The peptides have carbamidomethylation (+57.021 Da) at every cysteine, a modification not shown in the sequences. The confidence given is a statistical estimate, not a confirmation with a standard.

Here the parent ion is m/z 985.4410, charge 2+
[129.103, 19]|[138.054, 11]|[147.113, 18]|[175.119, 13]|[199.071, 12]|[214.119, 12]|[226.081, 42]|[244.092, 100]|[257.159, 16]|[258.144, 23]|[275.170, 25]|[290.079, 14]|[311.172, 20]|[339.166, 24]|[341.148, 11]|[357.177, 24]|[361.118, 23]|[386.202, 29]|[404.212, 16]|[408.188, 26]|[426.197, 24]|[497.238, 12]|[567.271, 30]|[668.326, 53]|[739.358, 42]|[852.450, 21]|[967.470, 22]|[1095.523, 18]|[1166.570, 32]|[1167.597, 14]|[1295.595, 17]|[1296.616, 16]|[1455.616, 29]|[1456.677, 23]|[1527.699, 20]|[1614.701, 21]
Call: ENLSACEAQDLATYEQK
Probability: 0.99
Modifications: only the fixed ones
Molecular formula: C81H128N22O33S
Calculated monoisotopic mass: 1968.8735 Da
Mass error: -3.1 ppm
Share of listed intensity explained: 77%
Backbone bonds with an ion: 14 of 16
Peak identities:
m/z 129.103: y1-H2O
m/z 147.113: y1
m/z 226.081: b2-H2O
m/z 244.092: b2
m/z 257.159: y2-H2O
m/z 258.144: y2-NH3
m/z 275.170: y2
m/z 290.079: CE internal
m/z 339.166: b3-H2O
m/z 357.177: b3
m/z 361.118: ACE internal
m/z 386.202: y3-H2O
m/z 404.212: y3
m/z 426.197: b4-H2O
m/z 497.238: b5-H2O
m/z 567.271: y4
m/z 668.326: y5
m/z 739.358: y6
m/z 852.450: y7
m/z 967.470: y8
m/z 1095.523: y9
m/z 1166.570: y10
m/z 1295.595: y11
m/z 1455.616: y12

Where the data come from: The sample comes from Rattus norvegicus. Recorded for this sample: material: neonatal cardiomyocyte and sympathetic neuron co-culture cells; treatment: co-culture with sympathetic stellate neurons. enzyme=trypsin. Mass spectrometer used: Q Exactive.